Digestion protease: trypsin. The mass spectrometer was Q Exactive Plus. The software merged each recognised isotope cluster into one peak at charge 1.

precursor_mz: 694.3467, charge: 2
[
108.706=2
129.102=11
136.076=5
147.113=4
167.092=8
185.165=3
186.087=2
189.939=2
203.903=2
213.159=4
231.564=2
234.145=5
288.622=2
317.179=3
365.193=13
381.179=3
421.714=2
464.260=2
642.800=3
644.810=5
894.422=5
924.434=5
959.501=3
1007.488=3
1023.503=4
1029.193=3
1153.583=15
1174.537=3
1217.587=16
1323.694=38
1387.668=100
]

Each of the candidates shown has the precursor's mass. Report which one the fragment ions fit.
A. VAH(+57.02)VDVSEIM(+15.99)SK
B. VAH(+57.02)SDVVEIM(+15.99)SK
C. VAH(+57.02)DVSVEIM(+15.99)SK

A, that is, VAH(+57.02)VDVSEIM(+15.99)SK. Series b and y, matched ions: 10 for A, 8 for B and 8 for C.

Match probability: 90%
Interpreted peaks: 147.113 -> y1 | 234.145 -> y2 | 381.179 -> y3 | 924.434 -> y8 | 1023.503 -> y9 | 1217.587 -> y10 | 644.810 -> y11²⁺ | 365.193 -> b3 | 464.260 -> b4 | 894.422 -> b8 | 129.102 -> y1-H2O | 959.501 -> y9-CH4SO | 1153.583 -> y10-CH4SO